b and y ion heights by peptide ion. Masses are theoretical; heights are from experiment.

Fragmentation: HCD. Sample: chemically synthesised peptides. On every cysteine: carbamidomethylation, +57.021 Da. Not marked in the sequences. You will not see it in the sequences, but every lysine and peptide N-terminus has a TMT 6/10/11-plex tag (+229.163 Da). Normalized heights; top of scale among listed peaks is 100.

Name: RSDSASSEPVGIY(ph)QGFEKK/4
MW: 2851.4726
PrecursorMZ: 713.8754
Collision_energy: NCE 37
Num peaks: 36
294.67 37 b3²⁺
338.18 4 b4²⁺
367.27 13 y2²⁺
373.70 4 b5²⁺
376.28 24 y1
386.27 2 b1
417.22 12 b6²⁺
431.79 8 y3²⁺
460.74 25 b7²⁺
505.33 11 y4²⁺
517.62 2 y8³⁺
525.26 95 b8²⁺
533.84 51 y5²⁺
536.62 2 y9³⁺
569.65 5 y10³⁺
573.78 85 b9²⁺
588.33 9 b3
597.87 38 y6²⁺
602.00 23 y11³⁺
623.32 29 b10²⁺
651.83 31 b11²⁺
675.36 3 b4
708.37 15 b12²⁺
719.38 59 y7²⁺
733.53 5 y2
746.40 4 b5
775.92 17 y8²⁺
804.43 100 y9²⁺
833.43 5 b6
853.97 25 y10²⁺
902.49 39 y11²⁺
920.46 9 b7
1049.51 40 b8
1066.67 7 y5
1245.63 6 b10
1302.65 5 b11

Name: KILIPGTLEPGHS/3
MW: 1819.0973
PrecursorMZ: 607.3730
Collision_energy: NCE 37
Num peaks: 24
243.11 32 y2
294.22 11 b1²⁺
300.13 9 y3
350.76 34 b2²⁺
397.18 45 y4
407.30 100 b3²⁺
447.72 1 y9²⁺
463.84 84 b4²⁺
512.37 2 b5²⁺
526.23 2 y5
540.88 17 b6²⁺
587.43 10 b1
591.40 47 b7²⁺
647.95 16 b8²⁺
700.51 9 b2
712.47 24 b9²⁺
760.99 1 b10²⁺
789.51 1 b11²⁺
797.38 1 y8
813.60 21 b3
894.43 4 y9
926.68 26 b4
1080.75 1 b6
1181.80 2 b7

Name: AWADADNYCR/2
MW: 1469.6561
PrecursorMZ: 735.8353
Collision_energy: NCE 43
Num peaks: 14
175.12 93 y1
301.21 100 b1
335.15 14 y2
487.29 35 b2
498.21 11 y3
558.32 23 b3
612.26 95 y4
673.35 75 b4
727.28 11 y5
744.39 15 b5
798.32 45 y6
859.41 35 b6
973.46 22 b7
984.38 9 y8

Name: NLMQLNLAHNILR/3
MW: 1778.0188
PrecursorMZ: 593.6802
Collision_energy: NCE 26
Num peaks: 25
175.12 11 y1
288.20 2 y2
326.70 23 y5²⁺
362.22 14 y6²⁺
401.29 2 y3
418.76 9 y7²⁺
457.30 11 b2
475.78 11 y8²⁺
515.33 18 y4
532.32 7 y9²⁺
588.34 100 b3
632.86 9 b9²⁺
652.39 43 y5
689.88 7 b10²⁺
716.40 36 b4
723.43 39 y6
746.42 7 b11²⁺
802.96 9 b12²⁺
829.48 11 b5
836.51 14 y7
943.52 18 b6
950.55 16 y8
1056.61 5 b7
1063.64 5 y9
1127.64 7 b8

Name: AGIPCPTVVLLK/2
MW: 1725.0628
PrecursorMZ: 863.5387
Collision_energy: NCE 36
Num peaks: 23
301.21 11 b1
358.23 57 b2
376.28 31 y1
471.31 100 b3
489.36 23 y2
499.84 2 y7²⁺
568.37 2 b4
602.44 26 y3
628.39 3 y9²⁺
701.51 18 y4
728.40 16 b5
800.58 7 y5
901.63 2 y6
926.50 5 b7
998.68 29 y7
1025.57 9 b8
1124.63 9 b9
1158.71 4 y8
1237.72 8 b10
1255.76 60 y9
1350.80 4 b11
1368.85 3 y10
1425.87 3 y11

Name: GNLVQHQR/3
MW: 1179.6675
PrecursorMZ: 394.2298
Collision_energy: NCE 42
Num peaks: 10
175.12 30 y1
220.62 2 y3²⁺
287.19 19 b1
303.18 15 y2
401.23 100 b2
440.24 13 y3
514.32 33 b3
568.30 15 y4
613.39 4 b4
667.36 2 y5